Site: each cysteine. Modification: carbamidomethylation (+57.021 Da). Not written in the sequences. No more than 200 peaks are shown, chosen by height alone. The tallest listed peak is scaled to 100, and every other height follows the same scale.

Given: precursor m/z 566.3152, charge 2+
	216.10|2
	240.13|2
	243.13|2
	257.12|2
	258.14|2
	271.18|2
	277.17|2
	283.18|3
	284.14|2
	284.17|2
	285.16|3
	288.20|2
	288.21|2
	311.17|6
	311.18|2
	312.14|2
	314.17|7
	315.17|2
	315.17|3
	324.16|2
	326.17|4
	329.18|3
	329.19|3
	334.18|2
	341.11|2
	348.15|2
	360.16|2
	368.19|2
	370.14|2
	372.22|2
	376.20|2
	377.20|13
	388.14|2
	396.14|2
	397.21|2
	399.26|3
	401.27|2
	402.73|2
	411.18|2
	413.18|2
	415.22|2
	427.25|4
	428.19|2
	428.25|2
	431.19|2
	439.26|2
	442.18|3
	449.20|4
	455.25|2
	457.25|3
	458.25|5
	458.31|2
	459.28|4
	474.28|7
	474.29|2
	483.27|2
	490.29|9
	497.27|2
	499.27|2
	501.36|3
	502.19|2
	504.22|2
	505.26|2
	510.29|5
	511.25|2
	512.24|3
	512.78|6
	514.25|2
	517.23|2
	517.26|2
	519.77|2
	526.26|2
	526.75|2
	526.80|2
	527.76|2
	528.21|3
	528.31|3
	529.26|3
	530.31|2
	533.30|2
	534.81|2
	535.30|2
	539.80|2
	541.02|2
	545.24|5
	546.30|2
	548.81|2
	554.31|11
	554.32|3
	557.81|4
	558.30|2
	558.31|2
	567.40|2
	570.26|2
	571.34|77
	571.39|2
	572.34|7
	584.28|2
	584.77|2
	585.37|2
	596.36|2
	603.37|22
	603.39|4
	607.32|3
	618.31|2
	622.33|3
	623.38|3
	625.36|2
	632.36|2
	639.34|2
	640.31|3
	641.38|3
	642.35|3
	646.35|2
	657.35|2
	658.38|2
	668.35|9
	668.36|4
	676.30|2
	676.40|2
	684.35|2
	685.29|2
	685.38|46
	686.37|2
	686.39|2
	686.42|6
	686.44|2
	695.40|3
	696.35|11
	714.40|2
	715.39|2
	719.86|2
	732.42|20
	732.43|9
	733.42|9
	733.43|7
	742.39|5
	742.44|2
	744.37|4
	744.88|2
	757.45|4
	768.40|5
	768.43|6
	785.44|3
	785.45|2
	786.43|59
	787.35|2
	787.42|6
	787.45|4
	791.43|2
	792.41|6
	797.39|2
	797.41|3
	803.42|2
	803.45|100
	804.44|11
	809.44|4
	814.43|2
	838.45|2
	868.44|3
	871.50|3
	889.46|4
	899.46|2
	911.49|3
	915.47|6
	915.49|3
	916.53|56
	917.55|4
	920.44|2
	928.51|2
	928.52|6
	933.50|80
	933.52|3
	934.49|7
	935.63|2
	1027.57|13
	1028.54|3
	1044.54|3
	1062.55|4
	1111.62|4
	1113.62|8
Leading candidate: NTIAQ(deam)ILTQ(deam)K
Probability correct: 0.99
Mods: deamidation on Q5 and deamidation on Q9 | Cleavages seen: 6 of 9 | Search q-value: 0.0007 | Protein: Alpha/beta hydrolase (D1632_03905, A0A3M7LG72) | Location: 303-312 | Stretches of unproven order: N1-T2, T8-K10
Peak identities: 377.20 y3 +TQ(deam)K, 490.29 y4 +L, 603.37 y5 +I, 732.42 y6 +Q(deam), 803.45 y7 +A, 916.53 y8 +I, 216.10 b2 +NT, 329.18 b3 +I, 529.26 b5 +AQ(deam), 642.35 b6 +I, 258.14 y2-18, 585.37 y5-18, 714.40 y6-18, 715.39 y6-17, 785.44 y7-18, 786.43 y7-17, 311.17 b3-18, 511.25 b5-18, 512.24 b5-17, 838.45 b8-18, 557.81 precursor-17^2+, 314.17 IAQ(deam) internal, 315.17 IAQ(deam) internal isotope, 558.31 precursor-17^2+ isotope, 733.42 y6 isotope, 733.43 y6 isotope

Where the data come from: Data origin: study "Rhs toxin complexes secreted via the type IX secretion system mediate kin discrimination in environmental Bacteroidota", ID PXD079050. The biological material was derived from Chryseobacterium nematophagum. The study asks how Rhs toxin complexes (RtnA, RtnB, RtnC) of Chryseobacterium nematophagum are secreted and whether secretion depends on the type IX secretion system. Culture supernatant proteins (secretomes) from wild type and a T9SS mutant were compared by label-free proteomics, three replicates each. Experimental condition: material: culture supernatant (secreted proteins); genotype: wild type; time: overnight culture; extract: TCA precipitation. Enzyme: trypsin. Mass spectrometer used: timsTOF HT.